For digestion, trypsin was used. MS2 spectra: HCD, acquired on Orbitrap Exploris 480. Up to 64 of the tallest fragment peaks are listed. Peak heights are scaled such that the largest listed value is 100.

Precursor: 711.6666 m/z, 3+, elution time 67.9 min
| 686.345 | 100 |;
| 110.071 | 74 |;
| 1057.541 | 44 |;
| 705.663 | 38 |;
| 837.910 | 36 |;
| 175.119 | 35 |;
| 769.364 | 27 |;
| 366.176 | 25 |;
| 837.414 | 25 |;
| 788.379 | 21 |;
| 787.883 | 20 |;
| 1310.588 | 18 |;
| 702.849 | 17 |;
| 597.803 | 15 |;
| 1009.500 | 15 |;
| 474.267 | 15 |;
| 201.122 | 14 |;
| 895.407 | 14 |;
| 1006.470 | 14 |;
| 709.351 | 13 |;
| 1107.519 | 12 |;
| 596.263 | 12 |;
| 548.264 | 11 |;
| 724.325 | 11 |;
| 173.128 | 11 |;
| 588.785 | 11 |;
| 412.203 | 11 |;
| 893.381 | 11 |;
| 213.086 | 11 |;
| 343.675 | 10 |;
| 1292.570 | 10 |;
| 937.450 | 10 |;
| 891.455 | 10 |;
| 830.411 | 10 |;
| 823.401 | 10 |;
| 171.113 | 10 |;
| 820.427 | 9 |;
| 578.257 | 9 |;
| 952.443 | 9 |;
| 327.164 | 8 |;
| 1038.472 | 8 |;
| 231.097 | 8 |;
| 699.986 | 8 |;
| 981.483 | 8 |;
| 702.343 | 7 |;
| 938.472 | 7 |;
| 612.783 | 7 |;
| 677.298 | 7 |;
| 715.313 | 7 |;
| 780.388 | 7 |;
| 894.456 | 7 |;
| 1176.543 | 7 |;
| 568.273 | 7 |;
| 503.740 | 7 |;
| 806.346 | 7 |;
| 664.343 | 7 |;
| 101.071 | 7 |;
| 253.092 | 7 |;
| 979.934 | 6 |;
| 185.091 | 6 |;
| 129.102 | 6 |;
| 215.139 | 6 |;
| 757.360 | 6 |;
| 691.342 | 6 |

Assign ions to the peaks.
mz,ion
110.071,imm. H
175.119,y1
213.086,b2-H2O
215.139,int. TL
231.097,b2
253.092,int. DH
343.675,y6²⁺
366.176,int. LDH
412.203,y7²⁺
474.267,y4
548.264,y10²⁺
568.273,a5
578.257,b5-H2O
596.263,b5
612.783,y11²⁺
677.298,y12²⁺
686.345,y6
691.342,b6-H2O
705.663,prec-H2O³⁺
709.351,b6
715.313,b13-H2O²⁺
724.325,b13²⁺
769.364,y14²⁺
780.388,b7
823.401,y7
895.407,y16²⁺
937.450,y8
979.934,b18²⁺
1038.472,b9
1292.570,b12-H2O
1310.588,b12

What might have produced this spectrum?
ETLDHLAEESANHPDLADR
How sure: very strong

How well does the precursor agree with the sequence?
Computed m/z 711.6663, giving +0.4 ppm error.